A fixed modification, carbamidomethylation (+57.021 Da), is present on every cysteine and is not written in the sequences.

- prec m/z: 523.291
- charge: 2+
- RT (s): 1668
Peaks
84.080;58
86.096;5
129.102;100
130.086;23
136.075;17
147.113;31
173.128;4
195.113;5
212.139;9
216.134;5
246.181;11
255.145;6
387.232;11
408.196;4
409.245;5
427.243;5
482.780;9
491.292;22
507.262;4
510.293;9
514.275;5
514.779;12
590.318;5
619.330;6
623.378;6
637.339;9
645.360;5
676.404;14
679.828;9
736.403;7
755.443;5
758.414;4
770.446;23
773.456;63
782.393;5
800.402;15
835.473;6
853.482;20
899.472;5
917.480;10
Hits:
#1 KM(+15.99)FITYVK | very high
Formula: C50H80N10O12S; Monoisotopic mass: 1044.5678 Da; Share of listed intensity explained: 72%; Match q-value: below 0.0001; Measured neutral mass: 1044.567 Da
Annotated peaks:
  84.080 K-17 immonium
  86.096 L/I immonium
  129.102 y1-18
  130.086 y1-17
  136.075 Y immonium
  147.113 y1
  212.139 b2-64
  246.181 y2
  408.196 int M(+15.99)FI
  409.245 y3
  491.292 p-64(2+)
  510.293 y4
  514.779 p-17(2+)
  619.330 b5-18
  623.378 y5
  637.339 b5
  736.403 b6-64
  770.446 y6
  782.393 b6-18
  800.402 b6
  835.473 b7-64
  853.482 y7-64
  899.472 b7
  917.480 y7

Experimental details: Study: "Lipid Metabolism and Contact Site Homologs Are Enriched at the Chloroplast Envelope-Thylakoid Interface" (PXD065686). Origin (species): Lathyrus oleraceus. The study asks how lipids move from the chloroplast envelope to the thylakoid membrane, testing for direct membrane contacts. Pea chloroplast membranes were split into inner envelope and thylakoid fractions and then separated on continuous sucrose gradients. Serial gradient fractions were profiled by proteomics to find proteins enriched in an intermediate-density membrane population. Recorded for this sample: material: chloroplast membrane fraction; extract: sucrose gradient membrane fraction, in-gel tryptic digest. Digest: trypsin. Instrument for these spectra: Orbitrap Eclipse.